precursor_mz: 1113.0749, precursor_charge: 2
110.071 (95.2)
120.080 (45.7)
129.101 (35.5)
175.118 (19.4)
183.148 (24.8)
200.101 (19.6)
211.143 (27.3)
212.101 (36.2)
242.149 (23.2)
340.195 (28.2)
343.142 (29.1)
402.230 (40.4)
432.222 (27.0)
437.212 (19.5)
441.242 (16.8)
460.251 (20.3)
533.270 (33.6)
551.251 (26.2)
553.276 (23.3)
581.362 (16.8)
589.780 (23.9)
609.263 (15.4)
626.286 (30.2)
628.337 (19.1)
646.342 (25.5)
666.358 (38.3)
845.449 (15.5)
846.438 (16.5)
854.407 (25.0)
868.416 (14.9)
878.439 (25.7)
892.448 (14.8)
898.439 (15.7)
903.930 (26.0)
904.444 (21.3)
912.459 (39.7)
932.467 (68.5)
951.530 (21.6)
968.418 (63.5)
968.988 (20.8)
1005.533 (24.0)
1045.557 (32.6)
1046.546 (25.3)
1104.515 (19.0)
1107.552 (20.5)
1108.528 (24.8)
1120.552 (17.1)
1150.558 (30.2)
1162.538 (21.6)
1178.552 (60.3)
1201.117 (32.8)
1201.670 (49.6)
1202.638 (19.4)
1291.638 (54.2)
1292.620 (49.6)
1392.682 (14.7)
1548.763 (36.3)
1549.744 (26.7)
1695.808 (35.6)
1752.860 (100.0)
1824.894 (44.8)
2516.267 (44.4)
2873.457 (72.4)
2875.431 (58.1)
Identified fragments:
120.080  immonium F
200.101  y3-H2O
242.149  int. GAI
340.195  int. PNK
343.142  int. PMN
402.230  y5
553.276  int. PMNPL
581.362  int. PLITGV
589.780  b11^2
609.263  b6-NH3
626.286  b6
666.358  int. PMNPLI
868.416  b17-NH3^2
903.930  b18-NH3^2
904.444  b18-NH3^2+i
912.459  b18^2
968.418  b9
968.988  b19^2
1150.558  a11
1178.552  b11
1291.638  b12
1292.620  b12+i
1392.682  b13
1548.763  b15
1549.744  b15+i
1695.808  b16
1752.860  b17
Call: GDNPNKPMNPLITGVFGAIAGAA [confident]
Modifications: none
Bonds covered: 10 of 22
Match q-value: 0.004
Protein: Tricarboxylate transport protein, mitochondrial (SLC25A1, P53007)
Position in protein: 211-233
Organism: Homo sapiens
Termini: one end was not made by the enzyme
Stretches of unproven order: G1-K6, P7-N9, P10-L11, G14-V15, A20-A23

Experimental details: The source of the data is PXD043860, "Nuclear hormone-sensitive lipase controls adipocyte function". Organism: Homo sapiens. Proteins were subjected to digestion with trypsin. Spectrometer: Q Exactive. Note that fragments of known charge are reported as if singly charged.